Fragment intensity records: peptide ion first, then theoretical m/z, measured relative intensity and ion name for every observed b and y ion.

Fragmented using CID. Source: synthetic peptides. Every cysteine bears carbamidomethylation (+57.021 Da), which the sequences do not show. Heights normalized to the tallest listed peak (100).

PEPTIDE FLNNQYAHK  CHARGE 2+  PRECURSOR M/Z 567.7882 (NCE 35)
261.160 19 b_2
284.172 11 y_2
355.209 11 y_3
375.203 8 b_3
380.690 1 y_6^2
437.712 51 y_7^2
489.246 6 b_4
494.254 24 y_8^2
494.735 24 b_8^2
518.272 29 y_4
617.304 7 b_5
646.331 14 y_5
760.374 31 y_6
780.367 10 b_6
851.405 5 b_7
874.417 100 y_7
987.501 3 y_8
988.464 25 b_8

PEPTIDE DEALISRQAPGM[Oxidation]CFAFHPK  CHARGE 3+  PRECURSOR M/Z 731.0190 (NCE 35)
244.166 4 y_2
245.077 10 b_2
300.169 1 y_5^2
316.114 17 b_3
381.224 3 y_3
393.211 1 b_7^2
429.198 12 b_4
453.718 2 y_7^2
457.241 4 b_8^2
492.759 6 b_9^2
527.236 2 y_8^2
528.293 4 y_4
541.285 1 b_10^2
542.282 5 b_5
599.330 6 y_5
604.273 100 y_10^2
629.314 3 b_6
639.792 7 y_11^2
643.314 2 b_12^2
703.821 9 y_12^2
723.329 5 b_13^2
746.398 6 y_6
781.871 13 y_13^2
785.415 6 b_7
796.863 2 b_14^2
825.387 74 y_14^2
832.382 3 b_15^2
881.929 77 y_15^2
905.916 1 b_16^2
906.429 11 y_7
913.474 7 b_8
974.446 35 b_17^2
984.511 54 b_9
1022.972 3 b_18^2
1053.464 2 y_8
1081.564 1 b_10
1110.486 3 y_9
1138.585 1 b_11
1207.539 16 y_10
1278.576 1 y_11
1285.620 1 b_12
1406.634 1 y_12
1445.651 1 b_13

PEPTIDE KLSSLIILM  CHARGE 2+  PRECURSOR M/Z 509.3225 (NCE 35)
150.058 12 y_1
242.186 3 b_2
263.142 61 y_2
265.171 2 b_5^2
329.218 3 b_3
376.226 19 y_3
378.255 12 b_7^2
416.250 5 b_4
434.797 59 b_8^2
489.311 49 y_4
529.334 49 b_5
602.395 4 y_5
642.419 33 b_6
689.427 2 y_6
755.503 93 b_7
776.459 7 y_7
868.587 100 b_8
889.543 1 y_8

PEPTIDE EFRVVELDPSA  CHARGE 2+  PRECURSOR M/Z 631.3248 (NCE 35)
274.140 65 y_3
277.118 1 b_2
316.182 1 b_5^2
389.167 48 y_4
433.219 7 b_3
493.269 1 y_9^2
502.251 16 y_5
532.288 43 b_4
543.285 10 b_9^2
566.803 1 y_10^2
586.801 78 b_10^2
631.293 4 y_6
631.356 4 b_5
730.362 3 y_7
760.399 13 b_6
829.430 3 y_8
873.483 65 b_7
988.510 100 b_8

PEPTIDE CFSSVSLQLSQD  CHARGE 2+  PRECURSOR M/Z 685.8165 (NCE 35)
262.103 9 y_2
308.106 4 b_2
349.135 19 y_3
395.138 9 b_3
462.219 36 y_4
482.170 9 b_4
581.239 58 b_5
590.278 72 y_5
668.271 100 b_6
703.362 16 y_6
781.355 29 b_7
790.394 86 y_7
889.463 9 y_8
909.413 55 b_8
976.495 8 y_9
1022.498 45 b_9
1063.527 2 y_10
1109.530 13 b_10
1237.588 1 b_11

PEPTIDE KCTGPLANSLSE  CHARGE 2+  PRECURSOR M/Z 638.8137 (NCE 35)
235.092 38 y_2
289.133 4 b_2
329.173 1 b_6^2
348.177 6 y_3
364.692 1 b_7^2
390.181 7 b_3
421.713 1 b_8^2
435.209 8 y_4
447.202 8 b_4
465.229 6 b_9^2
521.771 12 b_10^2
544.255 2 b_5
549.251 27 y_5
565.287 38 b_11^2
620.289 44 y_6
657.339 49 b_6
728.376 58 b_7
733.373 2 y_7
830.425 11 y_8
842.419 29 b_8
887.447 16 y_9
929.451 19 b_9
988.495 8 y_10
1042.535 100 b_10
1129.567 12 b_11
1148.525 4 y_11